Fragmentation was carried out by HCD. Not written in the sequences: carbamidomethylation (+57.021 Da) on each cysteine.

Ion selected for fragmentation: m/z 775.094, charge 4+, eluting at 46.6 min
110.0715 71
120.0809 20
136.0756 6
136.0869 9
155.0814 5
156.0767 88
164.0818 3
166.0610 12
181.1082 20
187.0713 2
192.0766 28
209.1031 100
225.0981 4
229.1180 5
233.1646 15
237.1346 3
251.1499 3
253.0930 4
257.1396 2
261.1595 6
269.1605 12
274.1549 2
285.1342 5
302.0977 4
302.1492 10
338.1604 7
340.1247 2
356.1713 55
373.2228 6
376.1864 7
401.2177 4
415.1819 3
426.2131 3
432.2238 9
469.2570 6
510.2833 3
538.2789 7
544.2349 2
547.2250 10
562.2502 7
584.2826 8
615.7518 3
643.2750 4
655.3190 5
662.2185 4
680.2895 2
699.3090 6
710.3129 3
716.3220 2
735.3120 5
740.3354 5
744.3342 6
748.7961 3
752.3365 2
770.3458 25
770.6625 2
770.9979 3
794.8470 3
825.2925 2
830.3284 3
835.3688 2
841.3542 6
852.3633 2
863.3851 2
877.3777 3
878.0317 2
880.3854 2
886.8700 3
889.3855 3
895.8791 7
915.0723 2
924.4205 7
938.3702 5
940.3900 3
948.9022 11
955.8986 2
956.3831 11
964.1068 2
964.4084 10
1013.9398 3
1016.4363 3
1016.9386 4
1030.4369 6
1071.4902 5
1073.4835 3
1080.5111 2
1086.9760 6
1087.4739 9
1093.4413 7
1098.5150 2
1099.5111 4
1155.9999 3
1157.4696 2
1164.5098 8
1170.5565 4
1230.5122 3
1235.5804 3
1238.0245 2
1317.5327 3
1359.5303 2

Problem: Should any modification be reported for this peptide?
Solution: No modifications to list.

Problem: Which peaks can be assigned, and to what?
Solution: y1 (156.0767) | y2 (269.1605) | y3 (432.2238) | y5 (710.3129) | y6 (841.3542) | y7 (956.3831) | y8 (1093.4413) | y8^2+ (547.2250) | y9 (1230.5122) | y9^2+ (615.7518) | y10 (1317.5327) | y13^2+ (794.8470) | y14^2+ (852.3633) | y15^2+ (895.8791) | y16^2+ (964.4084) | y16^3+ (643.2750) | y17^2+ (1013.9398) | y18^2+ (1087.4739) | y20^2+ (1164.5098) | b2 (209.1031) | b3 (356.1713) | b4 (469.2570) | b5 (584.2826) | b6 (655.3190) | b7 (770.3458) | b9 (924.4205) | b10 (1071.4902) | b11 (1170.5565) | b24^3+ (889.3855) | y2-H2O (251.1499) | y7-H2O (938.3702) | y15-H2O^2+ (886.8700) | b3-H2O (338.1604) | b7-H2O (752.3365) | a2 (181.1082) | internal-PG (155.0814) | internal-DA (187.0713) | internal-HS (225.0981) | internal-LD (229.1180) | internal-FL-CO (233.1646) | internal-VH (237.1346) | internal-HD (253.0930) | internal-HF-CO (257.1396) | internal-FL (261.1595) | internal-HF (285.1342) | internal-DAD (302.0977) | internal-PGF (302.1492) | internal-HSD (340.1247) | internal-FLD (376.1864) | internal-PGFV (401.2177) | internal-LDAD (415.1819) | internal-PGFVH (538.2789) | Imm-H (110.0715) | Imm-F (120.0809) | Imm-Y (136.0756)

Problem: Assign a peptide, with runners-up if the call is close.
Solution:
1. AHFLDADPGFVHSDGTISHHDMYDYLH: very strong